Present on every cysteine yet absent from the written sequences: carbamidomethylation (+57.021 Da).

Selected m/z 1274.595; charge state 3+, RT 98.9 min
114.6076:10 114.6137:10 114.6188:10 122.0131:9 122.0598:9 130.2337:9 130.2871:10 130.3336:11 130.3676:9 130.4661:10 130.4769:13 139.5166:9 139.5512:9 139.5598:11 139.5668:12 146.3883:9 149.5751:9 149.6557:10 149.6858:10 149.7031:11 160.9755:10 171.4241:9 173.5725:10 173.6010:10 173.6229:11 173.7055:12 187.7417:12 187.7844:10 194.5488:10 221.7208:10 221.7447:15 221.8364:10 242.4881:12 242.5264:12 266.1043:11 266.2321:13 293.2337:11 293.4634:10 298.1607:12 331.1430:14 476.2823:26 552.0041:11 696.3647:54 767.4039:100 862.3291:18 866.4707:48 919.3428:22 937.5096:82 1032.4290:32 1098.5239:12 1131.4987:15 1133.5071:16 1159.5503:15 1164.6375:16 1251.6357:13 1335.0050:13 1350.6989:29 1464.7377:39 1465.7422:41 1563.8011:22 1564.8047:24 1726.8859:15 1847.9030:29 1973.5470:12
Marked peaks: 476.2823 (y4); 696.3647 (y6); 767.4039 (y7); 862.3291 (b8); 866.4707 (y8); 919.3428 (b9); 937.5096 (y9); 1032.4290 (b10); 1131.4987 (b11); 1164.6375 (y11); 1350.6989 (y13); 1464.7377 (y14); 1465.7422 (y14 isotope); 1563.8011 (y15); 1564.8047 (y15 isotope); 1726.8859 (y16)
Plausible peptides: {"IGESEDCAGIVSFLCSPDASYVNGENIAVAGYSTRL": "90%"}
Modifications: only the fixed ones; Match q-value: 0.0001; Taxon: Homo sapiens; Order not fixed by the main ion series: I1-A8, S12-S20, G24-E25, N26-I27, G31-Y32, S33-L36

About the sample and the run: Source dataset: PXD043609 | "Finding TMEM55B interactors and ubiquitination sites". The sample was prepared from Homo sapiens. The sample: strain: U2OS; material: cells; genotype: overexpression of TMEM55B-GFP; extract: GFP immunoprecipitation, gel bands. Protein cleavage by trypsin. Recorded with HCD fragmentation (instrument: Orbitrap Fusion Lumos).